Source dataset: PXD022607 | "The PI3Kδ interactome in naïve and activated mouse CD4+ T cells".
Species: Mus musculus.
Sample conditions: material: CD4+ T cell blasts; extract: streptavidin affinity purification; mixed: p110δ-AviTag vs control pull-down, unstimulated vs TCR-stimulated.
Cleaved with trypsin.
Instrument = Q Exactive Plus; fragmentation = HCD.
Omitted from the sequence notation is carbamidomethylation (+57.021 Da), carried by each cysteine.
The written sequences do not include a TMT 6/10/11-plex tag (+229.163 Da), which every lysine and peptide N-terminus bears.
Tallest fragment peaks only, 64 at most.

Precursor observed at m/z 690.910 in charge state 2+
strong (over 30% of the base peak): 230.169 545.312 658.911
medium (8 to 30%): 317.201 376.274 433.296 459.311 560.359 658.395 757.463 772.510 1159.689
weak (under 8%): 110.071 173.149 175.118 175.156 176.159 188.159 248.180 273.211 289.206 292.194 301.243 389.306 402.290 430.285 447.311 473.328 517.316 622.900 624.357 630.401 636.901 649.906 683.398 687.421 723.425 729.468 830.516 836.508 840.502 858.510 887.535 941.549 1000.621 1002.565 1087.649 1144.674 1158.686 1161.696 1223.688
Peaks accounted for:
- 230.169: cleaved tag
- 289.206: a1
- 317.201: b1
- 376.274: y1
- 402.290: a2
- 430.285: b2
- 459.311: y2-CH4SO
- 517.316: a3
- 545.312: b3
- 560.359: y3-CH4SO
- 624.357: y3
- 630.401: a4
- 658.395: b4
- 658.911: parent-CH4SO^2+
- 723.425: y4
- 729.468: a5
- 757.463: b5
- 772.510: y5-CH4SO
- 830.516: a6
- 836.508: y5
- 840.502: b6-H2O
- 858.510: b6
- 887.535: y6-CH4SO
- 941.549: b7-CH4SO
- 1000.621: y7-CH4SO
Best match: SLDLVTM(ox)K, probability 99%
Molecular formula: C55[13C]8H111N11[15N]2O18S
Monoisotopic mass: 1379.8100 Da
Share of listed intensity explained: 79%
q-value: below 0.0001
Measured neutral mass: 1379.805 Da
Order not fixed by the main ion series: none